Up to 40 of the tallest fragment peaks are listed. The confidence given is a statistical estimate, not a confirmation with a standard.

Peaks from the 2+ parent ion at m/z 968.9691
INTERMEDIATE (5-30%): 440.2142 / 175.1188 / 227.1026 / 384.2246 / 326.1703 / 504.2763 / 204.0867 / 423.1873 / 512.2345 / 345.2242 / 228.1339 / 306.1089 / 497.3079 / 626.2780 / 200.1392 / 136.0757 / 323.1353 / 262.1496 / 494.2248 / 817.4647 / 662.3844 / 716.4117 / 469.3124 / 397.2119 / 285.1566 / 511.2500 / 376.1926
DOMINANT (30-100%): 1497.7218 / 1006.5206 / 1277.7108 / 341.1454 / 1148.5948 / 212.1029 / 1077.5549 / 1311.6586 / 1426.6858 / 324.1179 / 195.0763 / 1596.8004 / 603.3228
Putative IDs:
* NPEVADYAAPIYELSER (confident)
Formula: C86H129N21O30
Calculated mass: 1935.9214 Da
Error: +1.1 ppm
Intensity explained: 73%
Bonds covered: 10 of 16
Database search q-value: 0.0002
Protein: Imaginal disk growth factor 6 (Idgf6, Q23997)
Location: 263-279
Species: Drosophila melanogaster
Neutral mass: 1935.924 Da
Peaks accounted for: 175.1188 y1; 504.2763 y4; 1006.5206 y8; 1077.5549 y9; 1148.5948 y10; 1311.6586 y11; 1426.6858 y12; 1497.7218 y13; 1596.8004 y14; 212.1029 b2; 341.1454 b3; 440.2142 b4; 511.2500 b5; 626.2780 b6; 195.0763 b2-17; 323.1353 b3-18; 324.1179 b3-17; 423.1873 b4-17; 494.2248 b5-17; 227.1026 internal PE; 326.1703 internal PEV; 512.2345 internal PEVAD; 136.0757 Y immonium

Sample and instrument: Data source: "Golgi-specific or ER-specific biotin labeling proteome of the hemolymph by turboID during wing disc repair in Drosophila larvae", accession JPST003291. Origin (species): Drosophila melanogaster. Experimental condition: material: larval hemolymph; genotype: fat body Mgat2-V5-TurboID (Golgi-targeted); treatment: wing disc ablation. The peptides come from proteins digested with trypsin. Setup: Q Exactive, HCD.